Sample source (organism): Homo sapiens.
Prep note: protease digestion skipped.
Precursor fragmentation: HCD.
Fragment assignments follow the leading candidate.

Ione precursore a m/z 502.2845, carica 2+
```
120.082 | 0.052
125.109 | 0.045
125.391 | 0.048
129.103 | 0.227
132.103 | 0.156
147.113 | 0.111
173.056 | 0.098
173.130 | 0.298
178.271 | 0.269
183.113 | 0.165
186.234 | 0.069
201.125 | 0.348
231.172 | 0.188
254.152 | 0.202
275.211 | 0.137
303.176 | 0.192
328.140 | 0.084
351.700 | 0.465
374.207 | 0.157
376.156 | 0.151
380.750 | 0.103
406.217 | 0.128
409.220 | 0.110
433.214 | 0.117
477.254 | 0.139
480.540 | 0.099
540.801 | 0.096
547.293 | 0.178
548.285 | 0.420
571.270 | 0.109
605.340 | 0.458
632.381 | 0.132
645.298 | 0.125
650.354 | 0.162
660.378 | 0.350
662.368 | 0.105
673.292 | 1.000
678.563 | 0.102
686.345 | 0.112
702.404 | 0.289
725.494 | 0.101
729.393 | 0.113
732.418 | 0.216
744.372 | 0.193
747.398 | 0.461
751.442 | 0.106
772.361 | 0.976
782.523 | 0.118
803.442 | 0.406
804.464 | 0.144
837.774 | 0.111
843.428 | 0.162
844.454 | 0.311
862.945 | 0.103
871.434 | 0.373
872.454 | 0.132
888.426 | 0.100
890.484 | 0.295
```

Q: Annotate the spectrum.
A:
147.11	y1
406.22	y3
477.25	y4
548.29	y5
732.42	y7
803.44	y8
890.48	y9
201.13	b2
729.39	b8
129.10	y1-H2O
872.45	y9-H2O
183.11	b2-H2O
254.15	b3-H2O
173.13	a2

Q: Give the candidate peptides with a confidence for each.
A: LSAAIAAMQK (confidence 0.99)